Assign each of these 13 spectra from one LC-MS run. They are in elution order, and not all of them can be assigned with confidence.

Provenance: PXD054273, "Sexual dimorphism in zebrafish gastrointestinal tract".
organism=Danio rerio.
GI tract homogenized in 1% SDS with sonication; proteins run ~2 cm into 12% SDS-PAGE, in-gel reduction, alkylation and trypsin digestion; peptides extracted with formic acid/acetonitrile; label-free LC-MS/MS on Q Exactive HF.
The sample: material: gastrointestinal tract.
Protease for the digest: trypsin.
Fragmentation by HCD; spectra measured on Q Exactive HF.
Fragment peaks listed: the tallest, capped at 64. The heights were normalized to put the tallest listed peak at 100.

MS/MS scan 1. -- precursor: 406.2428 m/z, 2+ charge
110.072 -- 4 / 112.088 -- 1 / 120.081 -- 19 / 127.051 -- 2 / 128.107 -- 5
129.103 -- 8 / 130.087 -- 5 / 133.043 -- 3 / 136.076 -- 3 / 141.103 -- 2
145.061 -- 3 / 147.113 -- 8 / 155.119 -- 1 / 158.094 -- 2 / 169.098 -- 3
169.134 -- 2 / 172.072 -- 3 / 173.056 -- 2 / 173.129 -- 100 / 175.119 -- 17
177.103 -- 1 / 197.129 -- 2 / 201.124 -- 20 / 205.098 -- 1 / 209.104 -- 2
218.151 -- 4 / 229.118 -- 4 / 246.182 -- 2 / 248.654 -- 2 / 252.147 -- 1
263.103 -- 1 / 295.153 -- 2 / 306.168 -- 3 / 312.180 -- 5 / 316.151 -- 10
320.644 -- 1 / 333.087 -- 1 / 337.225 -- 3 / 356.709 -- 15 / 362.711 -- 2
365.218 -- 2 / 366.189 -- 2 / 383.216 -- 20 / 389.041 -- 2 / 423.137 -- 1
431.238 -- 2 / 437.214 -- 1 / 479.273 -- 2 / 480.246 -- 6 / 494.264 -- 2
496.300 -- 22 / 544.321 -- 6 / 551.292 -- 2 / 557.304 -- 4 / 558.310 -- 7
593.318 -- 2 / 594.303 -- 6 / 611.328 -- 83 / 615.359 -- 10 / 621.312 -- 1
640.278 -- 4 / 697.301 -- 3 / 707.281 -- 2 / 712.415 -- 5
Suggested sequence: VPAIQQR - 0.85; TLTLAHR - 0.05
The evidence is split between these peptides.
Precursor mass error: -0.2 ppm | Taxon: Danio rerio | Order not fixed by the main ion series: none
Assignments for the leading candidate:
m/z 175.119: y1
m/z 431.238: y3
m/z 544.321: y4
m/z 615.359: y5
m/z 712.415: y6
m/z 356.709: y6²⁺
m/z 197.129: b2
m/z 158.094: y1-NH3
m/z 169.134: a2
m/z 112.088: imm R-NH3
Another precursor seems to contribute: DGC[+57.0215]DFAK (2+), giving y1 147.113, b2 173.056, y2 218.151, b3 333.087, y3 365.218, y4 480.246, y5 640.278, y6 697.301

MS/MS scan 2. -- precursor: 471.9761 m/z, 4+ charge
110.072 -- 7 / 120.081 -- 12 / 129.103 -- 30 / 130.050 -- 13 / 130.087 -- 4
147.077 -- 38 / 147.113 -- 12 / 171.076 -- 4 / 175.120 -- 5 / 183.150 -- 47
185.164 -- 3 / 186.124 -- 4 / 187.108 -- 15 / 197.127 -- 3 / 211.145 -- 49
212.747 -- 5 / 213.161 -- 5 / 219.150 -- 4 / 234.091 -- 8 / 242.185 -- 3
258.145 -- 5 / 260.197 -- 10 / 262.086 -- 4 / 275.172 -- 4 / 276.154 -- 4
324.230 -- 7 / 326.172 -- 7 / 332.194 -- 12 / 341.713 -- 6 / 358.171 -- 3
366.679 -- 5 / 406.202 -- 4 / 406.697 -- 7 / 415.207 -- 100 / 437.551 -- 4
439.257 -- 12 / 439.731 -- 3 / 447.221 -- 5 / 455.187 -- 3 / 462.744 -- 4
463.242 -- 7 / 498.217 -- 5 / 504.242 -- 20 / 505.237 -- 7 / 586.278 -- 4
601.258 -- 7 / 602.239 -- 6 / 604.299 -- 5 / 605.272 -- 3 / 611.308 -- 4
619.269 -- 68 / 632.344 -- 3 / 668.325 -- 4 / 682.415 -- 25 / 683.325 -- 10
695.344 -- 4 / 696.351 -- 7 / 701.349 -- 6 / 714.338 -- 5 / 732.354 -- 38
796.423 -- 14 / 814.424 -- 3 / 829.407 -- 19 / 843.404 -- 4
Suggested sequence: DVNSSTEKEHHDAIFR - 0.45; YHQHEEESYHRLQK selected as M+1 - 0.05; something else - 0.50
The evidence is split between these peptides.
Assignments for the leading candidate:
m/z 175.120: y1
m/z 604.299: y5-NH3
m/z 504.242: y8-NH3²⁺
m/z 683.325: y11-NH3²⁺
m/z 187.108: a2
m/z 110.072: imm H
m/z 120.081: imm F

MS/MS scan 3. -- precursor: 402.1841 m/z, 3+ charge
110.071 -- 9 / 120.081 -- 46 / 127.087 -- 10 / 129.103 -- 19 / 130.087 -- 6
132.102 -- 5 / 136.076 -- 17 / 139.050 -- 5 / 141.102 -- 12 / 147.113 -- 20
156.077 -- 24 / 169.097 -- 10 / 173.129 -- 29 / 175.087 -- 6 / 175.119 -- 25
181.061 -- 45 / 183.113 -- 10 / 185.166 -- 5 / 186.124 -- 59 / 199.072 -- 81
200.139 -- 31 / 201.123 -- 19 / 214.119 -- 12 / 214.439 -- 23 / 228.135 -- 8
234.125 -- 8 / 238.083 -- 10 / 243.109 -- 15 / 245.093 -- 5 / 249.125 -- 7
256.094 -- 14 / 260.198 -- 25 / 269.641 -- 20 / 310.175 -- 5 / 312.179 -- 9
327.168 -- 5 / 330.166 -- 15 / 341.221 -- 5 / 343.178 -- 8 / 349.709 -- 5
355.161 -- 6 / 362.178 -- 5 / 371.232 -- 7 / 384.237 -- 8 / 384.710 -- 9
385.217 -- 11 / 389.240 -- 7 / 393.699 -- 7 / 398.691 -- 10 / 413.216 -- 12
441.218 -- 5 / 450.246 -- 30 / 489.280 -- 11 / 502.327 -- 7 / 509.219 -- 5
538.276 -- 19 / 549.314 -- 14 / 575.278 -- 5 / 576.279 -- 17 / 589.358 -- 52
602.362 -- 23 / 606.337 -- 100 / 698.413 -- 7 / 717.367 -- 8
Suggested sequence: NFEEFPEHR - 0.98
Precursor mass error: -0.3 ppm | Taxon: Danio rerio | Order not fixed by the main ion series: N1-E4
Assignments:
m/z 175.119: y1
m/z 312.179: y2
m/z 441.218: y3
m/z 538.276: y4
m/z 269.641: y4²⁺
m/z 343.178: y5²⁺
m/z 398.691: y6-H2O²⁺
m/z 245.093: b2-NH3
m/z 234.125: a2
m/z 110.071: imm H
m/z 120.081: imm F

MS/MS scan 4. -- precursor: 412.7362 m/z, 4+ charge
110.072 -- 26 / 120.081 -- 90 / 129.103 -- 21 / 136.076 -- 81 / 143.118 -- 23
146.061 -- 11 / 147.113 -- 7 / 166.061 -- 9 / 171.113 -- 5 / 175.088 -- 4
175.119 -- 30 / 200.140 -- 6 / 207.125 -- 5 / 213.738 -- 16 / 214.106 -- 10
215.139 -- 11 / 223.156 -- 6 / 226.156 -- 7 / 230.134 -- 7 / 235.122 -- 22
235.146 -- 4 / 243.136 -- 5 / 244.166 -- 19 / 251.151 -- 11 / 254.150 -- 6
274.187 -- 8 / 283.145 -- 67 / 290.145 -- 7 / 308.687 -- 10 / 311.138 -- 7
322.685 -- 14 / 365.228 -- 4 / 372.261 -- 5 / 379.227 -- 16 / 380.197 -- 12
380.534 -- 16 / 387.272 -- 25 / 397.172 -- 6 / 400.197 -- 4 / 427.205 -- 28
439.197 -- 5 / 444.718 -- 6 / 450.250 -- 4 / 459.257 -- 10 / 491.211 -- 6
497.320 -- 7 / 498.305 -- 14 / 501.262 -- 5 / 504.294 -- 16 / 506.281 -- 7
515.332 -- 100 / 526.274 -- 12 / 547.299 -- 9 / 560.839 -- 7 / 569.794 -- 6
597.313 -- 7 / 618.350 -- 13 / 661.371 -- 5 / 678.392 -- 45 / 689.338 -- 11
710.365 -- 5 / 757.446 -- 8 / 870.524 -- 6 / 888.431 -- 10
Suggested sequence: IEGIDIHYVHVKPK - 0.99
Precursor mass error: +0.8 ppm | Taxon: Danio rerio | Order not fixed by the main ion series: I1-E2, G3-I4, Y8-V11
Assignments:
m/z 147.113: y1
m/z 244.166: y2
m/z 372.261: y3
m/z 870.524: y7
m/z 504.294: y8²⁺
m/z 560.839: y9²⁺
m/z 618.350: y10²⁺
m/z 243.136: b2
m/z 129.103: y1-H2O
m/z 226.156: y2-H2O
m/z 215.139: a2
m/z 110.072: imm H
m/z 136.076: imm Y

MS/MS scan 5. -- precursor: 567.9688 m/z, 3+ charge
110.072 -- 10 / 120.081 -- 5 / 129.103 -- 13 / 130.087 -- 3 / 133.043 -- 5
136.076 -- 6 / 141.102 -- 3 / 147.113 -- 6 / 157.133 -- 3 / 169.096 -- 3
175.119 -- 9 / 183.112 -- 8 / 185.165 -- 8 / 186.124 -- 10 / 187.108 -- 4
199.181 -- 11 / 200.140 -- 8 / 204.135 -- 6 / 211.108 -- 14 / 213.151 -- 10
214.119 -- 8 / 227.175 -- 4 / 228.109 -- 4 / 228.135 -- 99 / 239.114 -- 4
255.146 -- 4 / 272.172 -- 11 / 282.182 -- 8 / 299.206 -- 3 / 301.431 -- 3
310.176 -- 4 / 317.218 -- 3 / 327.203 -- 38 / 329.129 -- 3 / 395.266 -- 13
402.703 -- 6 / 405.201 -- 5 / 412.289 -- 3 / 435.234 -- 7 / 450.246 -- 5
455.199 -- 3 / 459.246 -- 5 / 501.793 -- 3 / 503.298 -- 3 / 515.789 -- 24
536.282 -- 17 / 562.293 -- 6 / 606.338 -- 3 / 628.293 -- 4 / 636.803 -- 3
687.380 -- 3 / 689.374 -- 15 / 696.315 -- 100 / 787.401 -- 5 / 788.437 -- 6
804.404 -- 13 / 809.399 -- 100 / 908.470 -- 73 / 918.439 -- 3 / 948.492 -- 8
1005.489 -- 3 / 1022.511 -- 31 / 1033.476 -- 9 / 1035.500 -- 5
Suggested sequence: KNNIFHGSSAESILGK - 0.90
Precursor mass error: -0.0 ppm | Taxon: Danio rerio | Order not fixed by the main ion series: N2-H6, G7-S12
Assignments:
m/z 147.113: y1
m/z 204.135: y2
m/z 317.218: y3
m/z 948.492: y10
m/z 787.401: y15²⁺
m/z 636.803: b12²⁺
m/z 129.103: y1-H2O
m/z 130.087: y1-NH3
m/z 186.124: y2-H2O
m/z 187.108: y2-NH3
m/z 299.206: y3-H2O
m/z 412.289: y4-H2O
m/z 628.293: b12-NH3²⁺
m/z 562.293: precursor-NH3³⁺
m/z 110.072: imm H
m/z 120.081: imm F

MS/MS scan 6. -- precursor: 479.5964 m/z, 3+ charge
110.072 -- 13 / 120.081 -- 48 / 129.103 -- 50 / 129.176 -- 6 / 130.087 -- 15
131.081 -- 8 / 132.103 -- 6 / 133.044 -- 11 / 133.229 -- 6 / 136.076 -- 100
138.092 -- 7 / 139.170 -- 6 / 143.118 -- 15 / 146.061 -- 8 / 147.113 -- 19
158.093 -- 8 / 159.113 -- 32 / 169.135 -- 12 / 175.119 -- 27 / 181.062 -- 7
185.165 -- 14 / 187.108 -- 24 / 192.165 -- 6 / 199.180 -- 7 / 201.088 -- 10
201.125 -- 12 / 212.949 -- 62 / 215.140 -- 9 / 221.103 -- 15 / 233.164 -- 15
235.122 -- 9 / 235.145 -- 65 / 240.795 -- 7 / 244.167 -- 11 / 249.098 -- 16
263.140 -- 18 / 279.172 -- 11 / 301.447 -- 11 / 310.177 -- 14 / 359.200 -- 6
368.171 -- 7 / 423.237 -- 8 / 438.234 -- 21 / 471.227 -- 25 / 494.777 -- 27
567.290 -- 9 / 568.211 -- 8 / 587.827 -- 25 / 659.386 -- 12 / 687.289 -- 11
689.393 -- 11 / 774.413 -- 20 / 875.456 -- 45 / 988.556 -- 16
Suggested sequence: YVSVITDEINKR - 0.99
Precursor mass error: +0.2 ppm | Taxon: Danio rerio | Order not fixed by the main ion series: Y1-V2, S3-V4, E8-K11
Assignments:
m/z 175.119: y1
m/z 659.386: y5
m/z 774.413: y6
m/z 875.456: y7
m/z 438.234: y7²⁺
m/z 494.777: y8²⁺
m/z 587.827: y10²⁺
m/z 263.140: b2
m/z 158.093: y1-NH3
m/z 235.145: a2
m/z 136.076: imm Y

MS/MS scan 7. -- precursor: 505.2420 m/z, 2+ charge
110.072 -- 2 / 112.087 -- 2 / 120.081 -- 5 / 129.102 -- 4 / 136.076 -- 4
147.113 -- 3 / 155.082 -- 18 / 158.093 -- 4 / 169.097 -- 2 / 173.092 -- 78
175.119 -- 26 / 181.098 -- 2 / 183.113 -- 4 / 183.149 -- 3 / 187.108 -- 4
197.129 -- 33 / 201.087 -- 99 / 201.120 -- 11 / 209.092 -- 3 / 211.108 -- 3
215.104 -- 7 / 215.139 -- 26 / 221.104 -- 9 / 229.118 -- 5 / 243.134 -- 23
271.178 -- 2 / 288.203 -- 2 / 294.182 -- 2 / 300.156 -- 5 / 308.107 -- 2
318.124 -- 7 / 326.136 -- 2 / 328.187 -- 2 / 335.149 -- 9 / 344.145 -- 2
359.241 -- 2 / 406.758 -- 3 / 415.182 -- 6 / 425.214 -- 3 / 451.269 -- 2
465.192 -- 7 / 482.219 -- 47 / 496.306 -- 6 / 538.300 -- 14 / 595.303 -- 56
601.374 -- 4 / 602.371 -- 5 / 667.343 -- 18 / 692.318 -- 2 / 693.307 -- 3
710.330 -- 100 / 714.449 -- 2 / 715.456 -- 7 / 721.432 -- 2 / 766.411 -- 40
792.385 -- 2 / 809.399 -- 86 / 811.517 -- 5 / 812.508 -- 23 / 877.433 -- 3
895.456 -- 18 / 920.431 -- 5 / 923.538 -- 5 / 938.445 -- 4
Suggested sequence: AEVDIFC[+57.0215]R - 0.99
Precursor mass error: -0.4 ppm | Taxon: Danio rerio | Order not fixed by the main ion series: none
Assignments:
m/z 175.119: y1
m/z 335.149: y2
m/z 482.219: y3
m/z 595.303: y4
m/z 710.330: y5
m/z 809.399: y6
m/z 938.445: y7
m/z 201.087: b2
m/z 300.156: b3
m/z 415.182: b4
m/z 158.093: y1-NH3
m/z 318.124: y2-NH3
m/z 465.192: y3-NH3
m/z 692.318: y5-H2O
m/z 693.307: y5-NH3
m/z 920.431: y7-H2O
m/z 173.092: a2
m/z 187.108: internal-VD-CO
m/z 211.108: internal-EV-H2O
m/z 215.104: internal-VD
m/z 229.118: internal-EV
m/z 308.107: internal-FC[+57.0215]
m/z 326.136: internal-EVD-H2O
m/z 328.187: internal-VDI
m/z 344.145: internal-EVD
m/z 112.087: imm R-NH3
m/z 120.081: imm F

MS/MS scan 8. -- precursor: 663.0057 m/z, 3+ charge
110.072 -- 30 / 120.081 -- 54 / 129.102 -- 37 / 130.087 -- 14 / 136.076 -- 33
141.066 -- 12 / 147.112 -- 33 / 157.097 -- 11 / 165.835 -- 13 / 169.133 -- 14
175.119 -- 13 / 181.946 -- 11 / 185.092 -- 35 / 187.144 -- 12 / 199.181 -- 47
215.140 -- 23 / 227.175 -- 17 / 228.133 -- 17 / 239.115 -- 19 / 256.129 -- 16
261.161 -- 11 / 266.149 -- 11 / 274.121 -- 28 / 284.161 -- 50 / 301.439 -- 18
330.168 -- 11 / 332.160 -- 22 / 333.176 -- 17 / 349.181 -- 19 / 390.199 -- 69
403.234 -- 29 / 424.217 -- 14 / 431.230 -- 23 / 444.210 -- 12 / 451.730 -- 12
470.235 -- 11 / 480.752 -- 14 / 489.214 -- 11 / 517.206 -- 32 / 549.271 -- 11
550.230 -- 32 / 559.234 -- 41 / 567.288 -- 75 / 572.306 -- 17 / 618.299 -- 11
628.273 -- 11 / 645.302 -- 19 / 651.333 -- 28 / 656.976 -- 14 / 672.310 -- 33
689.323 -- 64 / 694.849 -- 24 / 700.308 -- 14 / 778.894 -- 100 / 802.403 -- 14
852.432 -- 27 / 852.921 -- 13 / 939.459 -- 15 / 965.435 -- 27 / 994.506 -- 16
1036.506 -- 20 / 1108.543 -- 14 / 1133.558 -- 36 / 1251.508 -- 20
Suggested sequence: SPVFPASPAPPHLPQDSSR - 0.99
Precursor mass error: -0.3 ppm | Taxon: Danio rerio | Order not fixed by the main ion series: S1-P2, P5-A6, P8-A9, P14-D16
Assignments:
m/z 175.119: y1
m/z 349.181: y3
m/z 689.323: y6
m/z 802.403: y7
m/z 939.459: y8
m/z 470.235: y8²⁺
m/z 1036.506: y9
m/z 1133.558: y10
m/z 567.288: y10²⁺
m/z 651.333: y12²⁺
m/z 694.849: y13²⁺
m/z 778.894: y15²⁺
m/z 852.432: y16²⁺
m/z 185.092: b2
m/z 284.161: b3
m/z 431.230: b4
m/z 332.160: y3-NH3
m/z 266.149: b3-H2O
m/z 157.097: a2
m/z 403.234: a4
m/z 256.129: internal-PAS
m/z 424.217: internal-PASPA
m/z 110.072: imm H
m/z 120.081: imm F

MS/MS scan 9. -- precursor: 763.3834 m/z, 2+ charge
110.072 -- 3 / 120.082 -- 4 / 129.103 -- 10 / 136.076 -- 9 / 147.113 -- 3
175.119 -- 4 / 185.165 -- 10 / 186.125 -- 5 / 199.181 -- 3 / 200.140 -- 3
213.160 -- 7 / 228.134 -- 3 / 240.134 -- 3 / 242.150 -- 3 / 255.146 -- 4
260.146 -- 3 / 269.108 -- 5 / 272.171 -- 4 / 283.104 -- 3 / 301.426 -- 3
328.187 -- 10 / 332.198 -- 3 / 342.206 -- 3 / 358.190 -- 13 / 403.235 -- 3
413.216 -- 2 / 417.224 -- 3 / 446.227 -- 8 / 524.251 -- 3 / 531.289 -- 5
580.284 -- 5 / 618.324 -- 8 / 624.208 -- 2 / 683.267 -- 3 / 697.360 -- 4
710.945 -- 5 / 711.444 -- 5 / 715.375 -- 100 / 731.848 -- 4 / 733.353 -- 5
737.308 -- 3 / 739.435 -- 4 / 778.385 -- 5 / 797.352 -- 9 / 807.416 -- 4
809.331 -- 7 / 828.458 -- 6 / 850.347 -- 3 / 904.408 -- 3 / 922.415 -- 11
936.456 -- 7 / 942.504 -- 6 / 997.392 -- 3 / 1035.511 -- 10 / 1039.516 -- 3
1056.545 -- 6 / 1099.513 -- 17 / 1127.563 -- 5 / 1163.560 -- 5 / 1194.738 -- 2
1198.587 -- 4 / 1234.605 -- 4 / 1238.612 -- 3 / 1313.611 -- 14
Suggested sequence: IVDVYENLYQNR - 0.99
Precursor mass error: -3.3 ppm | Taxon: Danio rerio | Order not fixed by the main ion series: I1-V2, N7-L8, Q10-N11
Assignments:
m/z 175.119: y1
m/z 417.224: y3
m/z 580.284: y4
m/z 807.416: y6
m/z 936.456: y7
m/z 1099.513: y8
m/z 1198.587: y9
m/z 1313.611: y10
m/z 213.160: b2
m/z 328.187: b3
m/z 185.165: a2
m/z 136.076: imm Y
Another precursor seems to contribute: GKSEYEDILQANNLPSSATPR (3+), giving b2 186.125, y2 272.171, y5 531.289, y6 618.324, y7 715.375, b7 809.331, y8 828.458, b8 922.415, y9 942.504, y10 1056.545, b10 1163.560, b11 1234.605

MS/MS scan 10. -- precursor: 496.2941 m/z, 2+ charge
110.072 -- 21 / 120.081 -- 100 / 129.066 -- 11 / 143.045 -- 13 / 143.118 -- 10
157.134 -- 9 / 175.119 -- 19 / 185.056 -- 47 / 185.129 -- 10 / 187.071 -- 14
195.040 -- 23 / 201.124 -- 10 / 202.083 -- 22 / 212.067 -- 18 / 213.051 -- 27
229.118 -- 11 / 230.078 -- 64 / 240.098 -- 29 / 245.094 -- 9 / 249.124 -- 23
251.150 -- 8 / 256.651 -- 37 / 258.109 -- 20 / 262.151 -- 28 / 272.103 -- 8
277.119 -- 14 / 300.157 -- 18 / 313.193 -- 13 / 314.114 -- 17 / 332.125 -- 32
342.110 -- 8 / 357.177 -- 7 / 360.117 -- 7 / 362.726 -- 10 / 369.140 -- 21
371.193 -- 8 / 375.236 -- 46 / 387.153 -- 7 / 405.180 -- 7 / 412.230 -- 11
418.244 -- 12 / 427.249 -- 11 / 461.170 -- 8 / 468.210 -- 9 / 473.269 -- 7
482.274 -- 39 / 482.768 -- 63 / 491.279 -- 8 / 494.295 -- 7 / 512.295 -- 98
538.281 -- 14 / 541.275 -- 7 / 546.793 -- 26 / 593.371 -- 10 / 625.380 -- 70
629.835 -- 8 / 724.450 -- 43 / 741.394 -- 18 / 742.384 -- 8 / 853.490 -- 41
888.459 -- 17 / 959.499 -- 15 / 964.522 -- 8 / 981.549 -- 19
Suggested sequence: EGLVVSFIK - 0.90
Precursor mass error: -1.3 ppm | Taxon: Danio rerio | Order not fixed by the main ion series: E1-G2, S6-K9
Assignments:
m/z 494.295: y4
m/z 593.371: y5
m/z 187.071: b2
m/z 300.157: b3
m/z 120.081: imm F
Another precursor seems to contribute: GGIDALAFSLEHQK (3+), giving y3 412.230, y4 541.275, y6 741.394, y7 888.459, y8 959.499

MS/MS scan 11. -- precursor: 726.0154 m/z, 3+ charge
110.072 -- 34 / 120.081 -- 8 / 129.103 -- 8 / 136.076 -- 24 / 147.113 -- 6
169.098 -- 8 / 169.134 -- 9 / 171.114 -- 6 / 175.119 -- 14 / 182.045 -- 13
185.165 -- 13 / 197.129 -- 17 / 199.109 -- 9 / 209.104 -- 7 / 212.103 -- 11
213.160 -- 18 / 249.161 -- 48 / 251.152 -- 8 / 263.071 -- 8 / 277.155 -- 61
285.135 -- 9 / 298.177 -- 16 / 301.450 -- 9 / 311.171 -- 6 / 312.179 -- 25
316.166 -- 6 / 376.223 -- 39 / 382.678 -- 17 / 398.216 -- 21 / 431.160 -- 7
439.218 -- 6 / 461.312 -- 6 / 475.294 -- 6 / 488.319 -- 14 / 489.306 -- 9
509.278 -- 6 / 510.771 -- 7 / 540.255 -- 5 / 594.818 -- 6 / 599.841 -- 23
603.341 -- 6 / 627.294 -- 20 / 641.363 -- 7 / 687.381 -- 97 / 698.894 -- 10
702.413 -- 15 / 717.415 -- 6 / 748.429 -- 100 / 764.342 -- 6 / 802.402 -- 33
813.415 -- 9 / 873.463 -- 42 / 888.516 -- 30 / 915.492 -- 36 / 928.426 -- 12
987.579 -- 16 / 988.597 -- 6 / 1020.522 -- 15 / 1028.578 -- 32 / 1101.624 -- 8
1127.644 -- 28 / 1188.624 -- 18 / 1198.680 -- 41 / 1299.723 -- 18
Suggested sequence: HFDQVHLSNGLDWSLDHR - 0.90
Precursor mass error: -0.1 ppm | Taxon: Danio rerio | Order not fixed by the main ion series: H1-F2, D3-V5, S8-L11, W13-D16
Assignments:
m/z 175.119: y1
m/z 312.179: y2
m/z 813.415: y6
m/z 928.426: y7
m/z 285.135: b2
m/z 627.294: b5
m/z 764.342: b6
m/z 382.678: b6²⁺
m/z 439.218: b7²⁺
m/z 110.072: imm H
m/z 120.081: imm F

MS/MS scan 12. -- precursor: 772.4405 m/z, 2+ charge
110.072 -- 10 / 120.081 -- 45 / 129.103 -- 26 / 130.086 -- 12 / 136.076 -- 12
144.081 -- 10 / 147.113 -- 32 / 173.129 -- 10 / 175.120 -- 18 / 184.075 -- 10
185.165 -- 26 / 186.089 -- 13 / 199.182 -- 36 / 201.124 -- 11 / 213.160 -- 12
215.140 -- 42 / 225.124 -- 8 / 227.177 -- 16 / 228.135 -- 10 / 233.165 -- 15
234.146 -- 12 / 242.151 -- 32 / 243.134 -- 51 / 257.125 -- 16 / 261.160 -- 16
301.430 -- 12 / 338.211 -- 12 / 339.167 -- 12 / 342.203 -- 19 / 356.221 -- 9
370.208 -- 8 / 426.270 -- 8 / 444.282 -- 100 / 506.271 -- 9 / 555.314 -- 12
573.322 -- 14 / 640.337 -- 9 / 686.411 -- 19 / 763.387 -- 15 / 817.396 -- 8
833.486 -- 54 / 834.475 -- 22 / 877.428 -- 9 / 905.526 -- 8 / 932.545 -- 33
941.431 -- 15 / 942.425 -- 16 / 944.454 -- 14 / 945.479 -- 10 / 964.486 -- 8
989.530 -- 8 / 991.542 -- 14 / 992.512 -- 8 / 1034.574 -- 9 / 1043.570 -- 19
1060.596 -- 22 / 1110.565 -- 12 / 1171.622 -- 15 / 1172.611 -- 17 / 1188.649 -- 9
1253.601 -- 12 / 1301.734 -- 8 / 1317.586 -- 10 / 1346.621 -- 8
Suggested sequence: ELLQQVFLEPLSK - 0.99
Precursor mass error: +0.5 ppm | Taxon: Danio rerio | Order not fixed by the main ion series: E1-L2, P10-L11
Assignments:
m/z 147.113: y1
m/z 234.146: y2
m/z 444.282: y4
m/z 573.322: y5
m/z 686.411: y6
m/z 833.486: y7
m/z 932.545: y8
m/z 1060.596: y9
m/z 1188.649: y10
m/z 1301.734: y11
m/z 243.134: b2
m/z 356.221: b3
m/z 129.103: y1-H2O
m/z 130.086: y1-NH3
m/z 426.270: y4-H2O
m/z 555.314: y5-H2O
m/z 1043.570: y9-NH3
m/z 1171.622: y10-NH3
m/z 225.124: b2-H2O
m/z 338.211: b3-H2O
m/z 215.140: a2
m/z 173.129: internal-LS-CO
m/z 199.182: internal-LL-CO
m/z 201.124: internal-LS
m/z 227.177: internal-LL
m/z 228.135: internal-QV
m/z 233.165: internal-FL-CO
m/z 242.151: internal-LQ
m/z 257.125: internal-QQ
m/z 261.160: internal-FL
m/z 370.208: internal-LQQ
m/z 120.081: imm F

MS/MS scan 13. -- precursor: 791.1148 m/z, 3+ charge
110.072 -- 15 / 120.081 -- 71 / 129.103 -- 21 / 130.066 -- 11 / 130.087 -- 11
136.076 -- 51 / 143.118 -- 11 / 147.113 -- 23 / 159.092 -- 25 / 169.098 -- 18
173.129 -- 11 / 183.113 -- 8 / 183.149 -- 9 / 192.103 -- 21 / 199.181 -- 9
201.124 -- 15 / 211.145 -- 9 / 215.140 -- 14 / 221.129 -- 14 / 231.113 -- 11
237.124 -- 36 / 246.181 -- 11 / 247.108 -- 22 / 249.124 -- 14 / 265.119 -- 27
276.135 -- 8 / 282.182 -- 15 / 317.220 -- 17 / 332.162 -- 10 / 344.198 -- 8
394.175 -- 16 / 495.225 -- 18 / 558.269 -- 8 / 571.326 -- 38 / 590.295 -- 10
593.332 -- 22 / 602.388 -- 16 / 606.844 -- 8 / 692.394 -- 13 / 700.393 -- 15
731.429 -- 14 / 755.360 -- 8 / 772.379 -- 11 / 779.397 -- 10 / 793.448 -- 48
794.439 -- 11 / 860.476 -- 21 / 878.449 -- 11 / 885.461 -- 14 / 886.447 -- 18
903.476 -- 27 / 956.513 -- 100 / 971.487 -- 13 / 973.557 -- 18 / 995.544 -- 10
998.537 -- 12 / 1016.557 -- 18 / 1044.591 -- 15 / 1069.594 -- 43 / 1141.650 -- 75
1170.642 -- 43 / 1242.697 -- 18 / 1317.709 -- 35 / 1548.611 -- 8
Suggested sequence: QFLWGSALLITPALEEGVTVVK - 0.99
Precursor mass error: +1.1 ppm | Taxon: Danio rerio | Order not fixed by the main ion series: Q1-F2, L3-L8, G17-T19
Assignments:
m/z 147.113: y1
m/z 246.181: y2
m/z 173.129: y3²⁺
m/z 602.388: y6
m/z 731.429: y7
m/z 860.476: y8
m/z 973.557: y9
m/z 1044.591: y10
m/z 1141.650: y11
m/z 571.326: y11²⁺
m/z 1242.697: y12
m/z 276.135: b2
m/z 903.476: b8
m/z 1016.557: b9
m/z 129.103: y1-H2O
m/z 130.087: y1-NH3
m/z 215.140: y4-NH3²⁺
m/z 558.269: b4-NH3
m/z 772.379: b7-H2O
m/z 885.461: b8-H2O
m/z 886.447: b8-NH3
m/z 169.098: internal-PA
m/z 183.113: internal-VT-H2O
m/z 201.124: internal-VT
m/z 282.182: internal-PAL
m/z 120.081: imm F
m/z 159.092: imm W